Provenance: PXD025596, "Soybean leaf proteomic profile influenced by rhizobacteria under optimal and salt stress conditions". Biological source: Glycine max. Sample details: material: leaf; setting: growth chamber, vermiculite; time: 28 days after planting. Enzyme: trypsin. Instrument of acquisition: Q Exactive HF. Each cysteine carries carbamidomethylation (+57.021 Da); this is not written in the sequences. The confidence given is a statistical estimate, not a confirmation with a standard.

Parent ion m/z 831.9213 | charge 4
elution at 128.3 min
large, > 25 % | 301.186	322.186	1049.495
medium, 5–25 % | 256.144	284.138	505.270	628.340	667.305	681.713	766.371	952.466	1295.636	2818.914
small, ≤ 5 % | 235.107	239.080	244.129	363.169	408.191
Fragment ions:
322.186  y2 +FR
667.305  y5 +ETD
766.371  y6 +V
1049.495  y8 +PW
1295.636  y10 +FV
505.270  b6-H2O
256.144  int PW-CO
284.138  int PW
Sequences that fit:
1. GPAPLSLALAHCDIDDGKVVFVPWVETDFR [uncertain, 60%]
Observed mass: 3323.656 Da